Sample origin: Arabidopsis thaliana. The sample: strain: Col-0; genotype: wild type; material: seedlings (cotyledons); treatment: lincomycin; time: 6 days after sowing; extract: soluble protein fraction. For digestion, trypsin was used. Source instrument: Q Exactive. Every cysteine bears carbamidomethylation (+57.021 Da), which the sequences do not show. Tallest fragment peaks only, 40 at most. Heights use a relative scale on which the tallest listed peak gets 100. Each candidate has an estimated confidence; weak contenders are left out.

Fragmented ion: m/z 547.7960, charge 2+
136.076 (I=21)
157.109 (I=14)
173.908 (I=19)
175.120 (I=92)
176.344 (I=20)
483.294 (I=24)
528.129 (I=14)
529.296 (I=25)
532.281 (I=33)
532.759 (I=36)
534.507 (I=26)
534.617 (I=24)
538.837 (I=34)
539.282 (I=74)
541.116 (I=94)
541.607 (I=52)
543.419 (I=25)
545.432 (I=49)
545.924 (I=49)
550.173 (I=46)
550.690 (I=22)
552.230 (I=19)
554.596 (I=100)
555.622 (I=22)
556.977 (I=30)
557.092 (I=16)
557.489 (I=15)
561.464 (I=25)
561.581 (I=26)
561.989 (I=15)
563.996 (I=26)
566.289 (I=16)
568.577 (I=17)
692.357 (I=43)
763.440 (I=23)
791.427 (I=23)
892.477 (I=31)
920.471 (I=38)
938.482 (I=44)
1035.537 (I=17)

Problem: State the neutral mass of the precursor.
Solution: Take the m/z, subtract 1.00728, multiply what remains by 2, and you get 1093.577 Da.

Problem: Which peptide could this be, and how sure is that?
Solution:
  RGMLAYVER - near certain

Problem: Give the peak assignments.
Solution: 136.076 imm. Y, 157.109 y1-H2O, 175.120 y1, 529.296 b5, 539.282 precursor-NH3²⁺, 692.357 b6, 791.427 b7, 892.477 a8, 920.471 b8, 938.482 y8

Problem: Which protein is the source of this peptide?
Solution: Isocitrate lyase (ICL, P28297), residues 493 to 501 (other genes whose proteins hold it: 1).

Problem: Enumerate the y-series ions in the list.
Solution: y1 and y8.

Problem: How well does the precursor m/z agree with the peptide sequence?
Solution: Error in ppm: +6.6 (calculated m/z 547.7924).

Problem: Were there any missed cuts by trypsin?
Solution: Missed sites: 1, after R1.